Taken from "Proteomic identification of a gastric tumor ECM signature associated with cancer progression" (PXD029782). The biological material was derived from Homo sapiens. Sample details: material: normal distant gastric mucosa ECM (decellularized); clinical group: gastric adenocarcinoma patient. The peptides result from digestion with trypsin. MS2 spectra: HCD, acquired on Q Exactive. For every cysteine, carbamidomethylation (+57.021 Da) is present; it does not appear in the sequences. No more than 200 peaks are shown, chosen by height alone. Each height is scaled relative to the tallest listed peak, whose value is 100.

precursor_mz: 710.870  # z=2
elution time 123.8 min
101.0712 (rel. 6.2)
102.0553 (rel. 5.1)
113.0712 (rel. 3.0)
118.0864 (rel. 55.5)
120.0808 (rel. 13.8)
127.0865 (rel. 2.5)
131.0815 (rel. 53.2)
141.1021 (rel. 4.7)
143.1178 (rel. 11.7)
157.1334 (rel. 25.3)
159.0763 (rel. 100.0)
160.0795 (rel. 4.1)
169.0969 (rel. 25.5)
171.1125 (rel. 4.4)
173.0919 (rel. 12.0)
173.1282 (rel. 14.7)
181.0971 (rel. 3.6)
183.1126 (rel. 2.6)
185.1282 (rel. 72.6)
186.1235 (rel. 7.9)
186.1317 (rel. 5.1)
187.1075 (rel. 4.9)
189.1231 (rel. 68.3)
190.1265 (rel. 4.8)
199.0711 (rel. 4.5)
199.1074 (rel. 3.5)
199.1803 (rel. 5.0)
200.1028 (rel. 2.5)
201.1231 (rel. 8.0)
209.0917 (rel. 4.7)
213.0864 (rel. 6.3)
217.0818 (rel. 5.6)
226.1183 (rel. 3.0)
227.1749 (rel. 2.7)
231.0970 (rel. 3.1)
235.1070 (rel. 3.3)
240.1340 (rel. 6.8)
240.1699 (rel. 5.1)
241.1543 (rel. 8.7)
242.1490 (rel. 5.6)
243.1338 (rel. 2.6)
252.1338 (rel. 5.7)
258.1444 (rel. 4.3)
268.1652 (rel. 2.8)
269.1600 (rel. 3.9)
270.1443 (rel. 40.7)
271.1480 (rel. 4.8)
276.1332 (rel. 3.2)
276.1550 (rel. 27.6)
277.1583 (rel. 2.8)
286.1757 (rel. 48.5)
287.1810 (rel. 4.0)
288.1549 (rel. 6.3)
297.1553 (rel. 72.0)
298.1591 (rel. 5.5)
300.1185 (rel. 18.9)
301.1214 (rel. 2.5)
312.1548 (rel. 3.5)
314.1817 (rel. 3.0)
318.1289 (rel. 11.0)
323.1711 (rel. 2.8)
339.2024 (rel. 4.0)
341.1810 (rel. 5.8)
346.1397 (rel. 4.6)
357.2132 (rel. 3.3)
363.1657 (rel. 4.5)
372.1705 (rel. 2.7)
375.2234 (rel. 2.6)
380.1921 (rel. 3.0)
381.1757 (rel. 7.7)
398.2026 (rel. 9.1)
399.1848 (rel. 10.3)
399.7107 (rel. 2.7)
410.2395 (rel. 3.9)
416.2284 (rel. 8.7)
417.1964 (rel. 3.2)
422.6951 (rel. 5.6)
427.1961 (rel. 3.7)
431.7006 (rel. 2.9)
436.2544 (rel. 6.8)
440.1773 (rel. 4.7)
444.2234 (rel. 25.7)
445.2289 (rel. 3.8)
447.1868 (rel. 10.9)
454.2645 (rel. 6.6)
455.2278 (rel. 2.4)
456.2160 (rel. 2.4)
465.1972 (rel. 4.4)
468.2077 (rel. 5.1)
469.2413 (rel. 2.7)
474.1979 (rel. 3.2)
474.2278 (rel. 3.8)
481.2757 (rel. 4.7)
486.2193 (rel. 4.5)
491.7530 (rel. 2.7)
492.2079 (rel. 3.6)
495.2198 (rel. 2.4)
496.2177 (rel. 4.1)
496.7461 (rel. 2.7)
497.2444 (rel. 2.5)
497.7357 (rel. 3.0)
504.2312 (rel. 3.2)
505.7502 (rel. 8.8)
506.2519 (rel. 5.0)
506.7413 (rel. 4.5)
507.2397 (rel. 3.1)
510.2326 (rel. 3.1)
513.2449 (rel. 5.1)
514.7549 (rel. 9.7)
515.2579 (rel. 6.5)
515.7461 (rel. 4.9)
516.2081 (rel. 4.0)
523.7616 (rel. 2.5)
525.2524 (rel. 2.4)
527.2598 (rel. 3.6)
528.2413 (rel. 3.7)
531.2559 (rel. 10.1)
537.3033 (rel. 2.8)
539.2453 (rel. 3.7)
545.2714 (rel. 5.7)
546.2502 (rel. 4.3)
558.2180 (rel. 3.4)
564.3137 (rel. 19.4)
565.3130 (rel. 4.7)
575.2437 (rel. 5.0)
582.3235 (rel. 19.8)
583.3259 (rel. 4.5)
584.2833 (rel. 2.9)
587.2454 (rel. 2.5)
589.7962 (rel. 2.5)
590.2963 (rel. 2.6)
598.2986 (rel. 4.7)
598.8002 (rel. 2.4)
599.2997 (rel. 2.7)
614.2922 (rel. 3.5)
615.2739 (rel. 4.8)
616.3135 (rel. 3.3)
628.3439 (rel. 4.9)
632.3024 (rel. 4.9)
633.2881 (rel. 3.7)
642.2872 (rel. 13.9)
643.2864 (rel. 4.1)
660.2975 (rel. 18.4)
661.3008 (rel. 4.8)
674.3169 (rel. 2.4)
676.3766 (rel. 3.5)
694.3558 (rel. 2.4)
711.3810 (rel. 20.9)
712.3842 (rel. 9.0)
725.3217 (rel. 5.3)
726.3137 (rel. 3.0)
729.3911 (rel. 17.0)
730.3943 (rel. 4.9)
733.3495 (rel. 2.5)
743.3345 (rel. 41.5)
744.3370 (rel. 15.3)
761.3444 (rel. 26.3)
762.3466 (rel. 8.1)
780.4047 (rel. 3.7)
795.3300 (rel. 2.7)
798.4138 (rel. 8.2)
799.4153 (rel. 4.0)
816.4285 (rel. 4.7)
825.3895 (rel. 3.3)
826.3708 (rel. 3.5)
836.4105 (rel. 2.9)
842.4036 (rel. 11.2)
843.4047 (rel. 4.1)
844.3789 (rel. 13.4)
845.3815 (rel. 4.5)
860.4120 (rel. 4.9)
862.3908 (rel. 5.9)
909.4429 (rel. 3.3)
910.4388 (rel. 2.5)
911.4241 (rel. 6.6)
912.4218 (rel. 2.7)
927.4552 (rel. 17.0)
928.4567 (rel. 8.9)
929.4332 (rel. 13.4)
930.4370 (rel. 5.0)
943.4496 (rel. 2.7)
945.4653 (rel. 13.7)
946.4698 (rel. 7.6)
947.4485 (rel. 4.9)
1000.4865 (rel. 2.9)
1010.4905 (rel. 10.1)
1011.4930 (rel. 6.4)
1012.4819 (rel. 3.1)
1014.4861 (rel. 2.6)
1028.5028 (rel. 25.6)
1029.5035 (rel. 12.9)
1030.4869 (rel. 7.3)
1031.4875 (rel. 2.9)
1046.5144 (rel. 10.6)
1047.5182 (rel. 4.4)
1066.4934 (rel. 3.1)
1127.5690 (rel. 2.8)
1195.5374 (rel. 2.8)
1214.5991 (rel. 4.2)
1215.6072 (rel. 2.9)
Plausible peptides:
#1 LATPAQFSETVSAV: confident
PTMs: none | Formula: C63H101N15O22 | Calculated monoisotopic mass: 1419.7246 Da | Share of listed intensity explained: 48% | Backbone bonds with an ion: 11 of 13 | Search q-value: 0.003 | Source protein: Chymotrypsinogen B (P00767) | Protein's organism: Bos taurus | Neutral mass: 1419.725 Da | Cleavage: one end was not made by the enzyme | Residues the ladder does not order: L1-A2, P4-A5
Matched peaks: 101.07 imm(Q); 102.06 imm(E); 118.09 y1; 120.08 imm(F); 157.13 a2; 171.11 y2-H2O; 185.13 b2; 186.13 b2 M+1; 189.12 y2; 190.13 y2 M+1; 252.13 ATP-H2O internal; 258.14 y3-H2O; 268.17 b3-H2O; 270.14 ATP internal; 271.15 ATP internal M+1; 276.16 y3; 277.16 y3 M+1; 286.18 b3; 287.18 b3 M+1; 288.15 TVS internal; 297.16 PAQ internal; 298.16 PAQ internal M+1; 300.12 SET-H2O internal; 301.12 SET-H2O internal M+1; 318.13 SET internal; 341.18 ATPA internal; 357.21 y4-H2O; 363.17 QFS internal; 375.22 y4; 398.20 TPAQ internal; 417.20 SETV internal; 436.25 b5-H2O; 444.22 PAQF internal; 445.23 PAQF internal M+1; 454.26 b5; 465.20 FSET internal; 492.21 QFSE internal; 531.26 PAQFS internal; 564.31 b6-H2O; 565.31 b6-H2O M+1; 582.32 b6; 583.33 b6 M+1; 660.30 PAQFSE internal; 661.30 PAQFSE internal M+1; 729.39 b7; 730.39 b7 M+1; 798.41 b8-H2O; 799.42 b8-H2O M+1; 816.43 b8; 927.46 b9-H2O; 928.46 b9-H2O M+1; 945.47 b9; 946.47 b9 M+1; 1028.50 b10-H2O; 1029.50 b10-H2O M+1; 1046.51 b10; 1047.52 b10 M+1; 1127.57 b11-H2O; 1214.60 b12-H2O; 1215.61 b12-H2O M+1